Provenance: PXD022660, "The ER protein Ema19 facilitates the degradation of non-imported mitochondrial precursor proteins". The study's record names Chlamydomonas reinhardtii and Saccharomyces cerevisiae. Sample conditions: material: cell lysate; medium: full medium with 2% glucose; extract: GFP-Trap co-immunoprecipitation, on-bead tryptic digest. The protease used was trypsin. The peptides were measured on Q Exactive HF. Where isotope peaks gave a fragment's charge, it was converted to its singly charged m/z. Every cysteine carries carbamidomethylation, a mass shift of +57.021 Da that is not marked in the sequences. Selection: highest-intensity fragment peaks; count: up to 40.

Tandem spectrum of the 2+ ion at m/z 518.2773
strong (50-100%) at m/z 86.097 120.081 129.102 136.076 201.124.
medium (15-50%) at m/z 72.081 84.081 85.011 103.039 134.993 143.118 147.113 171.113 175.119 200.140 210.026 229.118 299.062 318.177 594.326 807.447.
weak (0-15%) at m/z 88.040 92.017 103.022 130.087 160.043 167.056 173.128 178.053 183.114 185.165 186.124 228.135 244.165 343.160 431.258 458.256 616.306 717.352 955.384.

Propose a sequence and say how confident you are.
DINVYLNGK (prob. 99%)

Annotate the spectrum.
201.12 = a2, 86.10 = L/I immonium, 136.08 = Y immonium, 129.10 = y1-H2O, 200.14 = internal IN-CO, 72.08 = V immonium, 147.11 = y1, 807.45 = y7, 84.08 = K-NH3 immonium, 229.12 = b2, 594.33 = y5, 318.18 = y3, 130.09 = y1-NH3, 431.26 = y4, 88.04 = a1, 186.12 = y2-H2O, 343.16 = b3, 228.14 = internal IN